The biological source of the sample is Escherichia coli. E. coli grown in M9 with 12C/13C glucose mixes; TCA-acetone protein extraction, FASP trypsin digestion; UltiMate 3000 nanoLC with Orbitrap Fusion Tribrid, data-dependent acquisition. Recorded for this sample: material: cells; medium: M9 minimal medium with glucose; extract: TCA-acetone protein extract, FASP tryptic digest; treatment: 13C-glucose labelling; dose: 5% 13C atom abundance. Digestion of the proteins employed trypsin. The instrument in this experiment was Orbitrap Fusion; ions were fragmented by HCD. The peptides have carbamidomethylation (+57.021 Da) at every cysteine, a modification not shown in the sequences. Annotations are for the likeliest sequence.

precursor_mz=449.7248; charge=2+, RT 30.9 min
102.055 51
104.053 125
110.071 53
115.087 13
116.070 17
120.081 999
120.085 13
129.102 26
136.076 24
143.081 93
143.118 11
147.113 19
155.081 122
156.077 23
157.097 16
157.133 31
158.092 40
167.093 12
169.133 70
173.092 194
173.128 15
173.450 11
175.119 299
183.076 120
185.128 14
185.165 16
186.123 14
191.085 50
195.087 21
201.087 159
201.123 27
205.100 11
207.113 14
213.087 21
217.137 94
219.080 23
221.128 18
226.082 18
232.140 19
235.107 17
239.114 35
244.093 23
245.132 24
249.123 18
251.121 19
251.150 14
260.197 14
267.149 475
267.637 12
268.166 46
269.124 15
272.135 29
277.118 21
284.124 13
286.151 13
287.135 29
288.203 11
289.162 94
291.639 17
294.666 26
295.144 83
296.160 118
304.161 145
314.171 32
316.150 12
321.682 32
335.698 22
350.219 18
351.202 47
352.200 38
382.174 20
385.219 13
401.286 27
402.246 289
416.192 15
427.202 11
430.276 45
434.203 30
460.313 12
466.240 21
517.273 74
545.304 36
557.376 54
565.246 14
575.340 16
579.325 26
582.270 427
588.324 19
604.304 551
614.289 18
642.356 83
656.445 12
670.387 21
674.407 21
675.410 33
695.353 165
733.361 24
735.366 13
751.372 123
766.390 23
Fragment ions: {"Imm-F": 120.081, "y_6": 604.304, "a_2": 267.149, "y_1": 175.119, "y_4": 402.246, "y_7": 751.372, "y_3": 289.162, "b_2": 295.144, "y_5": 517.273, "y_1-NH3": 158.092, "y_3-NH3": 272.135, "y_7-H2O": 733.361, "b_3": 382.174, "y_2": 232.140, "internal-FS": 235.107, "internal-FS-CO": 207.113, "y_4-NH3": 385.219, "internal-SDI": 316.150}
Call: FFSDIGGR (99%)
Mods: none
Molecular formula: C41H59N11O12
Theoretical neutral mass: 897.4345 Da
Explained intensity: 48%
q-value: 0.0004
Source protein: Uncharacterized protein YbiB (ybiB, P30177)
Residues: 214-221
Measured neutral mass: 897.435 Da
Order not shown by the fragments: none
Another precursor seems to contribute: EALMFER (2+, m/z 448.22): b_2 201.087, y_2 304.161, b_3 314.171, y_4 582.270, y_5 695.353, y_6 766.390